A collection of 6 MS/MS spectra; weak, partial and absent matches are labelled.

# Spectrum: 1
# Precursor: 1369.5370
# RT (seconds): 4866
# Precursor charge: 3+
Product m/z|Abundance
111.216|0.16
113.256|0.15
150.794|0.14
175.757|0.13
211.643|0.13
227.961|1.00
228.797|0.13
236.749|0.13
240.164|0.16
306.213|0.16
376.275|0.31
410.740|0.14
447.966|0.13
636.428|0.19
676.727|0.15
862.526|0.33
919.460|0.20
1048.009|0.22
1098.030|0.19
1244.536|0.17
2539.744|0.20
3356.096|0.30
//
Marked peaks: none made
Candidate peptides: unknown

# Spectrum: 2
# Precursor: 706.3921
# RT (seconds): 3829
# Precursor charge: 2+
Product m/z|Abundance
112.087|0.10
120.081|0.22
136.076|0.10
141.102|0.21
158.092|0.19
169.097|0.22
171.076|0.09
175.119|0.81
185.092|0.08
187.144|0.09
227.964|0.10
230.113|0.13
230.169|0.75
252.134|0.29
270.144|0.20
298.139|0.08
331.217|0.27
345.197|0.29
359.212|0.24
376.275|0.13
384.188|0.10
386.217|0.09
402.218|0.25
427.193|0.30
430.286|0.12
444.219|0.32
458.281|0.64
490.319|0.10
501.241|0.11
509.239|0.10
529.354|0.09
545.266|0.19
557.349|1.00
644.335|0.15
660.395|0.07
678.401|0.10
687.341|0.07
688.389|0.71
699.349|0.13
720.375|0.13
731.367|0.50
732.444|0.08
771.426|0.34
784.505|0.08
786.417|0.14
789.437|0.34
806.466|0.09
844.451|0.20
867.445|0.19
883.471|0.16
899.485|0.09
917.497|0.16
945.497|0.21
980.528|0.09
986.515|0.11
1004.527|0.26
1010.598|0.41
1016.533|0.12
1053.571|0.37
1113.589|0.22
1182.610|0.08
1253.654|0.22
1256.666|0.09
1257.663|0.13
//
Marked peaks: 175.119 [y1], 1053.571 [y9], 359.212 [b1], 720.375 [b4], 867.445 [b5], 980.528 [b6], 158.092 [y1-NH3], 331.217 [a1], 112.087 [imm. R-NH3], 120.081 [imm. F], 136.076 [imm. Y], 230.169 [tag ion]
Candidate peptides:
1. [+229.1629]-EPTYFIVASR [70%]

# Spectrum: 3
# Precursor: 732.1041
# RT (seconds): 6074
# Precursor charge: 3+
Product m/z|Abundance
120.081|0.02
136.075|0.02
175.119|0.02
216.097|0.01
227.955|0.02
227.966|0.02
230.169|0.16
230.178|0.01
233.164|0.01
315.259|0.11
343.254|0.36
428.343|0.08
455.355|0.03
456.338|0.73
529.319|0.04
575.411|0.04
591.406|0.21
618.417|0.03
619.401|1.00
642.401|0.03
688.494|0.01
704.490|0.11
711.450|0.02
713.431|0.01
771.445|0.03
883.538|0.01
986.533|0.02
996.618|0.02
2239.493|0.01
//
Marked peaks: 175.119 [y1], 711.450 [y6], 883.538 [y8], 996.618 [y9], 343.254 [b1], 529.319 [b3], 642.401 [b4], 771.445 [b5], 986.533 [b7], 315.259 [a1], 230.169 [tag ion]
Candidate peptides:
1. [+229.1629]-LADLESQLVLATPNLVLR [99%]

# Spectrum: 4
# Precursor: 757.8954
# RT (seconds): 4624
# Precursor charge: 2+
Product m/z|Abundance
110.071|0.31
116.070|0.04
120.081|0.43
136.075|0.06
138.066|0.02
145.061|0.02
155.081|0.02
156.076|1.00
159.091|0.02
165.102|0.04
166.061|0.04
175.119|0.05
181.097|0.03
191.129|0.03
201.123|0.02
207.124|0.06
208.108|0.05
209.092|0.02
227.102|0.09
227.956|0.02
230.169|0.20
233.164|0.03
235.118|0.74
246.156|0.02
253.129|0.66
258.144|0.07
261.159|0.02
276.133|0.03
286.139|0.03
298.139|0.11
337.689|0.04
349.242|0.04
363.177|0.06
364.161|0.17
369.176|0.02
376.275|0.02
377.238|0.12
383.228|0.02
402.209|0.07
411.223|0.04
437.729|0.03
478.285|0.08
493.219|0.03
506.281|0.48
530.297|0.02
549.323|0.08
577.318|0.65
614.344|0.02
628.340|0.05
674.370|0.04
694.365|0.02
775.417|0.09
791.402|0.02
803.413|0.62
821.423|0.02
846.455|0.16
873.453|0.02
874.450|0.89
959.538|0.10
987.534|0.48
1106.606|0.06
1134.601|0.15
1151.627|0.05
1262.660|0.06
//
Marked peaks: none made
Candidate peptides: no reliable match

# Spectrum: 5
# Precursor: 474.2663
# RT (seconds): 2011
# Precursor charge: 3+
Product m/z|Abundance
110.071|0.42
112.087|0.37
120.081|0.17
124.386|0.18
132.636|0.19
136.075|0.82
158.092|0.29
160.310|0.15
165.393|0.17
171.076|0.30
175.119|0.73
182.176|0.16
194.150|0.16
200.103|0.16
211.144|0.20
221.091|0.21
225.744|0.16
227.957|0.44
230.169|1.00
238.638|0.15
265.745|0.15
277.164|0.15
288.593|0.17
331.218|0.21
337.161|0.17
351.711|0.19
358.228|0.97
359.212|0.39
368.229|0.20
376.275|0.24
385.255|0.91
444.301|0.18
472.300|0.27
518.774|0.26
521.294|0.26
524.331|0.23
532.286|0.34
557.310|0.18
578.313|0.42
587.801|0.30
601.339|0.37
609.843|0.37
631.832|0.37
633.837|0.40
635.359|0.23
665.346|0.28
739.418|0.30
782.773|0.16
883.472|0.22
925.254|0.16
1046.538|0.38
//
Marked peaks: 175.119 [y1], 385.255 [y3], 532.286 [y9²⁺], 358.228 [b1], 521.294 [b2], 578.313 [b3], 665.346 [b4], 518.774 [b7²⁺], 158.092 [y1-NH3], 368.229 [y3-NH3], 524.331 [y4-NH3], 739.418 [y6-NH3], 883.472 [y8-NH3], 1046.538 [y9-NH3], 211.144 [internal PI], 221.091 [internal YG], 112.087 [imm. R-NH3], 136.075 [imm. Y], 230.169 [tag ion]
Candidate peptides:
1. [+229.1629]-QYGSSQRPIR [90%]

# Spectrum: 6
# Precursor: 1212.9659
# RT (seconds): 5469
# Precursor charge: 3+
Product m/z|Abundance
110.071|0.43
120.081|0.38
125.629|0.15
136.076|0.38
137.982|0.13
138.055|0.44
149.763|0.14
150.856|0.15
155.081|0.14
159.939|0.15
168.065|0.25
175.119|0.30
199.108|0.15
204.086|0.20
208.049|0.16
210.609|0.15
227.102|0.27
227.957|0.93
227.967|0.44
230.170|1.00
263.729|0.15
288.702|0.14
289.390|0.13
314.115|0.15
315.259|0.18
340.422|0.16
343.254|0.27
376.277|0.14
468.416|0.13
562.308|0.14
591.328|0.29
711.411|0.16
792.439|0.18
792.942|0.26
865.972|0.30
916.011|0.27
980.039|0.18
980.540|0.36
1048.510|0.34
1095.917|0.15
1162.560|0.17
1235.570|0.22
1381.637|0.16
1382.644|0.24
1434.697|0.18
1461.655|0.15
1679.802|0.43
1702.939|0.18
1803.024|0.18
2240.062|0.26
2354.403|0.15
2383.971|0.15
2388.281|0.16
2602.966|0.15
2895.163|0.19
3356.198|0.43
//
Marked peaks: none made
Candidate peptides: none found

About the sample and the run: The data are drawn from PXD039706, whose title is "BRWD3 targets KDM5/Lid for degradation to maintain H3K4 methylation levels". Biological source: Drosophila melanogaster. The proteins underwent trypsin digestion. Acquired on Orbitrap Fusion with HCD.